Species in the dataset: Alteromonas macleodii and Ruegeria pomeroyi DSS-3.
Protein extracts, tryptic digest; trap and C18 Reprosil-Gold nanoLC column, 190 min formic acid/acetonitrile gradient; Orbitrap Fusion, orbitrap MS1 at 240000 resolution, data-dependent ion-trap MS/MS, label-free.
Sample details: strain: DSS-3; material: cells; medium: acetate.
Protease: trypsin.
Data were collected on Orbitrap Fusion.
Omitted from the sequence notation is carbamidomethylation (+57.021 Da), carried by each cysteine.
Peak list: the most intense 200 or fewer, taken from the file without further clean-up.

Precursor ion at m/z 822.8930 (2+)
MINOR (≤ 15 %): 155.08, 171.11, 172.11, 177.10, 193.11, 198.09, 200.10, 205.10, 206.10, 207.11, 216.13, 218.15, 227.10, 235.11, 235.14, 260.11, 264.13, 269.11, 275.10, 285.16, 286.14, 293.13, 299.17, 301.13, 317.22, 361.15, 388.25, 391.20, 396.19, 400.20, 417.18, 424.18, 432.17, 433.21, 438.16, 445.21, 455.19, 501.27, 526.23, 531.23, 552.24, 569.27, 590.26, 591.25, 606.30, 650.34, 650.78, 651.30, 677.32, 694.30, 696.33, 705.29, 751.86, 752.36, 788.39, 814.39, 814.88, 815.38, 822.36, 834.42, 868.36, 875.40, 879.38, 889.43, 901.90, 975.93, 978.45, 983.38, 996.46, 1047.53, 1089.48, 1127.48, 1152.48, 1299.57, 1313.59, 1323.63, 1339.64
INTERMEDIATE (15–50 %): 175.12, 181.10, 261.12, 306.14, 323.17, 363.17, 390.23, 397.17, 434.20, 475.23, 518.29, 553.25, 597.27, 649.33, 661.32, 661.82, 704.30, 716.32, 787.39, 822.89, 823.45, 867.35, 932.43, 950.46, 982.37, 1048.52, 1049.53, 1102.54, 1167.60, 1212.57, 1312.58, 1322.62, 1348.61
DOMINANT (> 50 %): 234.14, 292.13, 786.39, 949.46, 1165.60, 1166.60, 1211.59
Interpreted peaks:
YQ internal: 292.13
y8: 949.46
y10: 1211.59
y2: 234.14
y7: 786.39
y9: 1048.52
y6: 649.33
y8 isotope: 950.46
b3: 306.14
y8-NH3: 932.43
y4: 390.23
y8(2+): 475.23
y9 isotope: 1049.53
b4: 434.20
b5: 597.27
y5: 518.29
y7 isotope: 787.39
b11: 1312.58
parent(2+): 822.89
AYQ internal: 363.17
y11-NH3(2+): 661.82
y11-H2O(2+): 661.32
y11-NH3: 1322.62
AY internal: 235.11
y12(2+): 751.86
YQY internal: 455.19
y10(2+): 606.30
b8: 996.46
y11-NH3 isotope: 1323.63
YQ internal isotope: 293.13
AYQY internal: 526.23
y12(2+) isotope: 752.36
YH internal: 301.13
y2-H2O: 216.13
y6 isotope: 650.34
b8-H2O: 978.45
y5-NH3: 501.27
a5: 569.27
YQ-CO internal: 264.13
y11: 1339.64
AY-CO internal: 207.11
YHM internal: 432.17
VYHM internal: 531.23
b4-NH3: 417.18
b6: 696.33
VYH internal: 400.20
QYV internal: 391.20
MQ internal: 260.11
QGV internal: 285.16
HM internal: 269.11
Top hit: AAYQYVYHMQGVSK (almost certain, 99%)
Elemental formula: C75H109N19O21S; Precursor error: -3.1 ppm; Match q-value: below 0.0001; Protein: Energy-dependent translational throttle protein EttA (ettA, Q5LW96); Protein positions: 2-15; Species: Ruegeria pomeroyi; Neutral mass: 1643.771 Da; Order not shown by the fragments: S13-K14
Looks chimeric with: QAVDMGLGGEDDAAVAK/2 at m/z 823.89, with b2 200.10, y2 218.15, b3 299.17, y3 317.22, y4 388.25, y9 875.40, y12 1102.54, y14 1348.61